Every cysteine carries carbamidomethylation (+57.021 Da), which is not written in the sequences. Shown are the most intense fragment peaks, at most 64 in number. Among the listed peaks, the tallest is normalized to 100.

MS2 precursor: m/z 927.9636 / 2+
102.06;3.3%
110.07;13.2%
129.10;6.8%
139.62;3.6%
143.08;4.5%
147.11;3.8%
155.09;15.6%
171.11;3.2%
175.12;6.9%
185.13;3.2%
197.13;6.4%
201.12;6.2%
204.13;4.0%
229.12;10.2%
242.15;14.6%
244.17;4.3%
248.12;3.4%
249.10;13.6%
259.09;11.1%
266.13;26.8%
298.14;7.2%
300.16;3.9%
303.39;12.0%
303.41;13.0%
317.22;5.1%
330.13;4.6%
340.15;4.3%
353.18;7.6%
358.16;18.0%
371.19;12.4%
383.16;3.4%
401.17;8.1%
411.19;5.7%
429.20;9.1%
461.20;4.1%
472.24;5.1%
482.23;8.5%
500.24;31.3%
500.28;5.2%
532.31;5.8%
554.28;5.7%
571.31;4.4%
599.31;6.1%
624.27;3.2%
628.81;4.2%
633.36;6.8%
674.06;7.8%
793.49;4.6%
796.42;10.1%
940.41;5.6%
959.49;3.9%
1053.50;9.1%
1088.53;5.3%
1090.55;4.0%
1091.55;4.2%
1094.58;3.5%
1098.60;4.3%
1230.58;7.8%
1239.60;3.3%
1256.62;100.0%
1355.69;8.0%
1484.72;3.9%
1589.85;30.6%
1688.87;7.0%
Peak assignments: imm(E) 102.06 | y1-H2O 129.10 | b2 143.08 | y1 147.11 | int(AV) 171.11 | int(VP) 197.13 | int(VE-CO) 201.12 | y2 204.13 | int(VE) 229.12 | b3 242.15 | int(EE) 259.09 | int(PAE) 298.14 | int(AVE) 300.16 | y3 317.22 | int(VEE-H2O) 340.15 | b4-H2O 353.18 | int(VEE) 358.16 | b4 371.19 | int(AVEE) 429.20 | int(PAEY) 461.20 | a5 472.24 | b5-H2O 482.23 | b5 500.24 | y5 532.31 | a6 571.31 | b6 599.31 | int(PAEYY) 624.27 | y11²⁺ 628.81 | y6 633.36 | y7 796.42 | y8 959.49 | y9 1088.53 | y11-NH3 1239.60 | y11 1256.62 | y12 1355.69 | y13 1484.72
Peptide: AAVEEVPAEYYTSQLGK, probability 0.99
Mods: none; Chemical formula: C83H127N19O29; Precursor error: +4.3 ppm; Bond coverage: 13 of 16; Observed mass: 1853.913 Da; Residues the ladder does not order: P7-A8, S13-Q14

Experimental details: Species: Drosophila melanogaster. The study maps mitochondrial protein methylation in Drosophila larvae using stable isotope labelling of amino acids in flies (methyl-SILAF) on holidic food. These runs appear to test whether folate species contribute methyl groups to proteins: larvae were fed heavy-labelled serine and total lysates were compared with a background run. The peptides come from proteins digested with trypsin. Fragmentation type: HCD.